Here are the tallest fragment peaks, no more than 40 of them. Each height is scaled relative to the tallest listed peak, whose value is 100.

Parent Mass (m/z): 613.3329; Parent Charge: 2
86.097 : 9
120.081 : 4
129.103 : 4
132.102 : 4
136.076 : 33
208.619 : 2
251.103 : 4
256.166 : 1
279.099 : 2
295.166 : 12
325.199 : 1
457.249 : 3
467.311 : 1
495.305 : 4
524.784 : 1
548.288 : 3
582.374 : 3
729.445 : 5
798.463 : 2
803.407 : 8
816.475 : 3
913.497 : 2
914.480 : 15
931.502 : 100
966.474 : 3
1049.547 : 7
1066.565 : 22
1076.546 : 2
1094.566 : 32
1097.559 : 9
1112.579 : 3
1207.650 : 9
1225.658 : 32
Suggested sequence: KPRTVFSDYL (0.99)
PTMs: none
Molecular formula: C57H88N14O16
Theoretical neutral mass: 1224.6503 Da
Matched intensity: 86%
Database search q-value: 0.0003
Protein match: Cell cycle progression protein 1 (CCPG1, Q9ULG6)
Position in protein: 561-570
Organism: Homo sapiens
Neutral mass: 1224.651 Da
Stretches of unproven order: P2-V5
Peak assignments: [(86.097, "imm L/I"), (120.081, "imm F"), (132.102, "y1"), (136.076, "imm Y"), (251.103, "int DY-28"), (279.099, "int DY"), (295.166, "y2"), (457.249, "b8-18^2+"), (582.374, "b5"), (729.445, "b6"), (798.463, "b7-18"), (816.475, "b7"), (913.497, "b8-18"), (914.480, "b8-17"), (931.502, "b8"), (1066.565, "a9"), (1076.546, "b9-18"), (1094.566, "b9"), (1097.559, "y9"), (1225.658, "prec")]

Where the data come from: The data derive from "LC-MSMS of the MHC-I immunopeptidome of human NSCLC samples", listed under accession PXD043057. The sample was prepared from Homo sapiens. Sample details: material: lung tumor tissue; clinical group: non-small cell lung carcinoma; extract: MHC class I immunoprecipitation (W6/32), eluted peptides. The peptides were measured without protease digestion. Spectrometer: orbitrap.